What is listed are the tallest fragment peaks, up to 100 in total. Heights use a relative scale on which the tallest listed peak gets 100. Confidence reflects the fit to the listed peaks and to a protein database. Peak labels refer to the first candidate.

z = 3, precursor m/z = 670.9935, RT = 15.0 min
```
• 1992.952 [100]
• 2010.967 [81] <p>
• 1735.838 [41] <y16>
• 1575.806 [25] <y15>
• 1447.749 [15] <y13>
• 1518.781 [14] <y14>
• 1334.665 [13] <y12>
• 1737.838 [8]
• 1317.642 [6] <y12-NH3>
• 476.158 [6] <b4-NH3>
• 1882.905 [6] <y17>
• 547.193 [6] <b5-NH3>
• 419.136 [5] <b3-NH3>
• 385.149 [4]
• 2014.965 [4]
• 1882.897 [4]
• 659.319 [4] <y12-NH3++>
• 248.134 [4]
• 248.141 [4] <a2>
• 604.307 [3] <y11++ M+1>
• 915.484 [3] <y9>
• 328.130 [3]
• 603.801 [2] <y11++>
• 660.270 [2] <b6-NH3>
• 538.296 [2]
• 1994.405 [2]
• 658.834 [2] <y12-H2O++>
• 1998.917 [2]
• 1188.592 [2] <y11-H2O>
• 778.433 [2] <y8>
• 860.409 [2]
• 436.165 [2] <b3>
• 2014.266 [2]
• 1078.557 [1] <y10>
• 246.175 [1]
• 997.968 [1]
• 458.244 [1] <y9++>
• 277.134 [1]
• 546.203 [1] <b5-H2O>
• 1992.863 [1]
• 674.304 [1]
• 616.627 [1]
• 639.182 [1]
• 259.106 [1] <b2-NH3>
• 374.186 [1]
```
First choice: QFC[Carbamidomethyl]GALQQYHLSSASSVK, very high
Elemental formula: C87H135N25O28S
Calculated mass: 2009.9629 Da
Precursor error: -2.1 ppm
Bond coverage: 10 of 17
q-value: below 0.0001
Taxon: Akkermansia muciniphila

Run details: Source species: Akkermansia muciniphila ATCC BAA-835. Conditions of this sample: strain: ATCC BAA-835; treatment: monoculture; medium: BHI base medium; material: cell pellet; time: 24 h. Enzyme used for proteolysis: trypsin. Measured on timsTOF Pro.